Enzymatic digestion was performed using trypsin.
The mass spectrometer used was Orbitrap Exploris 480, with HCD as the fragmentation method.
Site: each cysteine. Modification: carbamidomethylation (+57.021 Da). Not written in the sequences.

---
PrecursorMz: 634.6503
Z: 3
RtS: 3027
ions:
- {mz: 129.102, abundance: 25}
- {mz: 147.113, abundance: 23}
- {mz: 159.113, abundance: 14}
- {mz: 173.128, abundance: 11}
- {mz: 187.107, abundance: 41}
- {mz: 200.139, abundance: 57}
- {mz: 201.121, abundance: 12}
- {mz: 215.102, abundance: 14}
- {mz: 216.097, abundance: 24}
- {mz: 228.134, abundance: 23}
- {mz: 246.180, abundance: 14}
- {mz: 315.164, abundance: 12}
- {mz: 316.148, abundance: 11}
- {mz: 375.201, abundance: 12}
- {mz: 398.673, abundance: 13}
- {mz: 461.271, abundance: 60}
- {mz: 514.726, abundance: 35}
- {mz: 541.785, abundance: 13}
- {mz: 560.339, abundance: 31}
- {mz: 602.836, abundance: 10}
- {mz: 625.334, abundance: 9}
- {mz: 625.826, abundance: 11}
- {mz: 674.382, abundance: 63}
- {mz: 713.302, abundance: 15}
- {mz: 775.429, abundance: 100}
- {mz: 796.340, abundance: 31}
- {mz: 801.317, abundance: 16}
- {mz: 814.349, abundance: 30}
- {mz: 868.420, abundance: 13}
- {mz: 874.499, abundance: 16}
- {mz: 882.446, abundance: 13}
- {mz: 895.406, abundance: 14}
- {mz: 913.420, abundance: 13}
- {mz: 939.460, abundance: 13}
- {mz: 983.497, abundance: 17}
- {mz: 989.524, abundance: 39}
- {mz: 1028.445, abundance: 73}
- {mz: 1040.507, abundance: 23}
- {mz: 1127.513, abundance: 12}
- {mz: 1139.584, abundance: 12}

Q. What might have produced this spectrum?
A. NLCHSTTVDVTNVSQVK, confident

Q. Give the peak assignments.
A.
  129.102 y1-H2O
  147.113 y1
  159.113 int(VS-CO)
  173.128 int(TV-CO)
  187.107 int(VS)
  200.139 a2
  201.121 int(TV)
  215.102 int(VD)
  216.097 int(TN)
  228.134 b2
  246.180 y2
  315.164 int(VTN)
  316.148 int(TVD)
  398.673 b7-H2O²⁺
  461.271 y4
  514.726 b9²⁺
  560.339 y5
  674.382 y6
  713.302 b6
  775.429 y7
  796.340 b7-H2O
  814.349 b7
  874.499 y8
  895.406 b8-H2O
  913.420 b8
  989.524 y9
  1028.445 b9
  1127.513 b10

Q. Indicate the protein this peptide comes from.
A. Large ribosomal subunit protein bL35 (rpmI, A0A139KYL9, Bacteroides intestinalis), residues 43 to 59.

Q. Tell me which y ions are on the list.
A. y1, y2, y4, y5, y6, y7, y8 and y9.

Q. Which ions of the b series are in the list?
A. b2, b6, b7, b8, b9 and b10.